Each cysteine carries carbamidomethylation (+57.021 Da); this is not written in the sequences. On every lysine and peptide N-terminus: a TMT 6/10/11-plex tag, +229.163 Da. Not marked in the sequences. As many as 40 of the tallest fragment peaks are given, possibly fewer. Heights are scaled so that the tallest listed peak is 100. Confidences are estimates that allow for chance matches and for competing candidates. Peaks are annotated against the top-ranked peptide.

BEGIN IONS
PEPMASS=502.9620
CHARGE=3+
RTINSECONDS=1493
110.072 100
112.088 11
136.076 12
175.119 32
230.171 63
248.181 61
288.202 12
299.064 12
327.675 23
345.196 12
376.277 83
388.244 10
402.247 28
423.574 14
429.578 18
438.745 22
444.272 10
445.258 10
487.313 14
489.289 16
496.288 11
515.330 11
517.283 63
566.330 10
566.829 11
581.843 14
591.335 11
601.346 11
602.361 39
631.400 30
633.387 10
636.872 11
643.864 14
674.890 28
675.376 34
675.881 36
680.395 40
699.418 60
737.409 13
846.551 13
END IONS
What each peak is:
| m/z | ion |
|---|---|
| 376.277 | y1 |
| 631.400 | y4 |
| 581.843 | y8^2+ |
| 345.196 | b1 |
| 444.272 | b2 |
| 591.335 | b3 |
| 438.745 | b5^2+ |
| 112.088 | R-NH3 immonium |
| 230.171 | cleaved tag |
ID: DVFERPSAK
How sure: 0.99
Formula: C62[13C]8H113N15[15N]2O19 | Calculated monoisotopic mass: 1505.8608 Da | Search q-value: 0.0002 | Observed mass: 1505.864 Da

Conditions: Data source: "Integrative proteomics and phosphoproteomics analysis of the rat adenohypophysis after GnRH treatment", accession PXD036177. Species: Rattus norvegicus. The sample: material: adenohypophysis; multiplexed conditions: negative control and GnRH (gonadorelin) treated. The peptides come from proteins digested with trypsin. Acquisition: HCD on Q Exactive HF.